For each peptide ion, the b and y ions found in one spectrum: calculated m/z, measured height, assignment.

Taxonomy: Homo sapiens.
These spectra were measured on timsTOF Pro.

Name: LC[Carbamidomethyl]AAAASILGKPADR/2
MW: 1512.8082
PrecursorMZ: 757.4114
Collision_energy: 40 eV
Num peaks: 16
274.12 45 b2
345.16 55 b3
416.20 45 b4
458.24 35 y4
487.23 34 b5
558.27 37 b6
586.33 22 y5
643.35 42 y6
645.30 48 b7
756.44 100 y7
869.52 22 y8
956.55 56 y9
1027.59 43 y10
1098.63 26 y11
1169.66 49 y12
1240.70 43 y13

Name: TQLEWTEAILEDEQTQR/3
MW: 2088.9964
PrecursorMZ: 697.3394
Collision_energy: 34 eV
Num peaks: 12
404.23 74 y3
472.24 51 b4
532.28 77 y4
658.32 68 b5
661.33 62 y5
776.35 18 y6
888.41 23 b7
905.40 75 y7
959.45 100 b8
1018.48 50 y8
1072.53 51 b9
1202.60 55 y10

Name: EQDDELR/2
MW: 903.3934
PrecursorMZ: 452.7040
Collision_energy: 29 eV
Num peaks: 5
288.20 100 y2
417.25 69 y3
532.27 83 y4
647.30 58 y5
775.36 23 y6

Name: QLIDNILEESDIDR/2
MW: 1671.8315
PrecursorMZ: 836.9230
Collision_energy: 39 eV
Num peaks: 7
470.26 80 b4
605.29 75 y5
697.39 100 b6
734.33 97 y6
863.37 56 y7
976.46 77 y8
1318.61 92 y11